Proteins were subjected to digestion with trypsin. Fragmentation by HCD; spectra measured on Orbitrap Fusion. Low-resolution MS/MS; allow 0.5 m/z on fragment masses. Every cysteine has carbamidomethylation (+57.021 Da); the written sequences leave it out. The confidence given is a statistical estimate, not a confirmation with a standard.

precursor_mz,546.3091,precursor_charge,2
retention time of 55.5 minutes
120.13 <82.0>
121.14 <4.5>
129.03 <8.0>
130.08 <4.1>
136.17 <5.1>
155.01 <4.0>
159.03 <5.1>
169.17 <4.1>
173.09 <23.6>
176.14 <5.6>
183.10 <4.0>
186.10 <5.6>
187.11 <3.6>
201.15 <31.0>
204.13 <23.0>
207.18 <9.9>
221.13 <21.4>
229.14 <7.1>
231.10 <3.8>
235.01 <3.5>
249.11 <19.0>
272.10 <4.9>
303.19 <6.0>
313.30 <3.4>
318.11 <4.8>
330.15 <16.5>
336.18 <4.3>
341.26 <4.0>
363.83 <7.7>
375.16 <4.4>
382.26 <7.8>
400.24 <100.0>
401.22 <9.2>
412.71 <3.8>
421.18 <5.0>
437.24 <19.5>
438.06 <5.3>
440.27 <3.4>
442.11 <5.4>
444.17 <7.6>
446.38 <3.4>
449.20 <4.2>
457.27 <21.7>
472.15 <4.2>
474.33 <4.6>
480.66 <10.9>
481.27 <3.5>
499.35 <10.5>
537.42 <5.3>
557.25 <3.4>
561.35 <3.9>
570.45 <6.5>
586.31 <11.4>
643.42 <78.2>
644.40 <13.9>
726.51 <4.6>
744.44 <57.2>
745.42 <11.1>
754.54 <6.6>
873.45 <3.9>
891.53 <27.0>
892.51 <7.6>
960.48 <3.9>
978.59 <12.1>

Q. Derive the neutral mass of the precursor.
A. Evaluating 2 × (m/z − 1.00728) gives 1090.604 Da.

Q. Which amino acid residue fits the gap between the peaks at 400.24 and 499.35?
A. The gap amounts to 99.11; the matching residue is valine (V) at residue mass 99.07.

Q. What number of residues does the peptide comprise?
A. It has 11 residues.

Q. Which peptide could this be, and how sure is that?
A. LSFTGSVPVGK, 99%

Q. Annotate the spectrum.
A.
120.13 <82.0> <imm(F)>
121.14 <4.5> <?>
129.03 <8.0> <y1-18>
130.08 <4.1> <?>
136.17 <5.1> <?>
155.01 <4.0> <?>
159.03 <5.1> <?>
169.17 <4.1> <?>
173.09 <23.6> <a2>
176.14 <5.6> <?>
183.10 <4.0> <b2-18>
186.10 <5.6> <y2-18>
187.11 <3.6> <?>
201.15 <31.0> <b2>
204.13 <23.0> <y2>
207.18 <9.9> <?>
221.13 <21.4> <?>
229.14 <7.1> <?>
231.10 <3.8> <?>
235.01 <3.5> <?>
249.11 <19.0> <?>
272.10 <4.9> <?>
303.19 <6.0> <y3>
313.30 <3.4> <?>
318.11 <4.8> <?>
330.15 <16.5> <b3-18>
336.18 <4.3> <?>
341.26 <4.0> <?>
363.83 <7.7> <?>
375.16 <4.4> <?>
382.26 <7.8> <y4-18>
400.24 <100.0> <y4>
401.22 <9.2> <y4 iso1>
412.71 <3.8> <?>
421.18 <5.0> <a4>
437.24 <19.5> <y9-18(2+)>
438.06 <5.3> <?>
440.27 <3.4> <?>
442.11 <5.4> <?>
444.17 <7.6> <?>
446.38 <3.4> <y9(2+)>
449.20 <4.2> <b4>
457.27 <21.7> <?>
472.15 <4.2> <?>
474.33 <4.6> <?>
480.66 <10.9> <?>
481.27 <3.5> <?>
499.35 <10.5> <y5>
537.42 <5.3> <prec-18(2+)>
557.25 <3.4> <?>
561.35 <3.9> <?>
570.45 <6.5> <?>
586.31 <11.4> <y6>
643.42 <78.2> <y7>
644.40 <13.9> <y7 iso1>
726.51 <4.6> <y8-18>
744.44 <57.2> <y8>
745.42 <11.1> <y8 iso1>
754.54 <6.6> <?>
873.45 <3.9> <y9-18>
891.53 <27.0> <y9>
892.51 <7.6> <y9 iso1>
960.48 <3.9> <y10-18>
978.59 <12.1> <y10>

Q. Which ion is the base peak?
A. The identity of the m/z 400.24 peak is y4: the last 4 residues (PVGK), charge 1+.

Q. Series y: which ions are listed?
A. y2, y3, y4, y5, y6, y7, y8, y9 and y10.

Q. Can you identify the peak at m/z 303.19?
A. The peak at m/z 303.19 belongs to y3, i.e. the last 3 residues (VGK), charge 1+.